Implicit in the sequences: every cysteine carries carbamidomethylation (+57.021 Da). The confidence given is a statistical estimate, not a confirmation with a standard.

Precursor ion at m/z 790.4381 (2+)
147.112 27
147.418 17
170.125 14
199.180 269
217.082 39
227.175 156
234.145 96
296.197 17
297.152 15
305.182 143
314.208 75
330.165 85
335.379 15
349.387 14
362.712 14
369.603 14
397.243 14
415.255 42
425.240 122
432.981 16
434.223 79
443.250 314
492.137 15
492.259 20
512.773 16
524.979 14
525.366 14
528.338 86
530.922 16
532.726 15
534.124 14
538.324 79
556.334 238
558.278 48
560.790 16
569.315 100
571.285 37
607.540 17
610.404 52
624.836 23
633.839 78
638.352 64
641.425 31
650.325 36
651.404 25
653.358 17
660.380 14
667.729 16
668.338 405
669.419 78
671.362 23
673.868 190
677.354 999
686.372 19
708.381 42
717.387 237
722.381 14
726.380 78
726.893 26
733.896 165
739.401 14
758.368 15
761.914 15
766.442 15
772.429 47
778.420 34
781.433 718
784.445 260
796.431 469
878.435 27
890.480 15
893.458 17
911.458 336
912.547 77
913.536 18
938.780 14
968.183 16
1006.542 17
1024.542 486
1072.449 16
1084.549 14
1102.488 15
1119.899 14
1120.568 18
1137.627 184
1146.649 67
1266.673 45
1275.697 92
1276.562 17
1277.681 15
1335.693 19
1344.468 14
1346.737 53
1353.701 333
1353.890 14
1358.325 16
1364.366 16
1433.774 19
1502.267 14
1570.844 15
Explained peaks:
y1 +K	147.112
y2 +S	234.145
y3 +A	305.182
y4 +E	434.223
y5 +H	571.285
y6 +P	668.338
y7 +K	796.431
y8 +D	911.458
y9 +L	1024.542
y9(2+)	512.773
y10 +I	1137.627
y10(2+)	569.315
y11 +E	1266.673
y11(2+)	633.839
y12 +S	1353.701
y12(2+)	677.354
y13(2+) +I	733.896
b2 +LI	227.175
b3 +S	314.208
b4 +E	443.250
b5 +I	556.334
b6 +L	669.419
b7 +D	784.445
b8 +K	912.547
b10 +PH	1146.649
b11 +E	1275.697
b11(2+)	638.352
b12 +A	1346.737
b12(2+)	673.868
b13 +S	1433.774
b13(2+)	717.387
y6-H2O	650.325
y7-H2O	778.420
y11-H2O(2+)	624.836
y12-H2O	1335.693
b3-H2O	296.197
b4-H2O	425.240
b5-H2O	538.324
b6-H2O	651.404
b7-H2O	766.442
b13-H2O(2+)	708.381
a2	199.180
a4	415.255
a5	528.338
a6	641.425
precursor-H2O(2+)	781.433
SE internal	217.082
ISE internal	330.165
KPHE internal	492.259
Best candidate: LISEILDKPHEASK - high
PTMs: none
Theoretical neutral mass: 1578.8617 Da
Precursor mass error: -0.0 ppm
Share of listed intensity explained: 89%
Backbone bonds with an ion: 13 of 13
Measured neutral mass: 1578.862 Da
Order not shown by the fragments: none

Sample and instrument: Conditions of this sample: run type: standard. Method used for fragmentation: HCD. Sample: chemically synthesised peptides.